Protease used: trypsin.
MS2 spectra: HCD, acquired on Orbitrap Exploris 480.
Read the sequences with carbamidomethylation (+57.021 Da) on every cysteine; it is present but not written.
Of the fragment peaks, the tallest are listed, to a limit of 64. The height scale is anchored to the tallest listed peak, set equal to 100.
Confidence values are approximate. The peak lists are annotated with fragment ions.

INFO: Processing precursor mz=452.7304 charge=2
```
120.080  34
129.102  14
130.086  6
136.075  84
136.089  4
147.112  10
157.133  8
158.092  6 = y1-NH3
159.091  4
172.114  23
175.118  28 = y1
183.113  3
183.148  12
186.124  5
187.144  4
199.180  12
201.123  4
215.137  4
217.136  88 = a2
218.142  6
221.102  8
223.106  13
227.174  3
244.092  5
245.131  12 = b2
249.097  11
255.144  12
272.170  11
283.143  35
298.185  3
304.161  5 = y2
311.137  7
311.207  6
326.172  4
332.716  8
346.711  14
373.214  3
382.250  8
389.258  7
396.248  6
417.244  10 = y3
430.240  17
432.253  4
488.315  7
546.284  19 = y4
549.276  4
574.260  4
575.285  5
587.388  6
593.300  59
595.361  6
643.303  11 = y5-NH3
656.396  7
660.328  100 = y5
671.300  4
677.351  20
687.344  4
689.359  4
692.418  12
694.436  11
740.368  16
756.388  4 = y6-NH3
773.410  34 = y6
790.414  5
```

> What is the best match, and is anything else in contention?
MLNELER - 0.99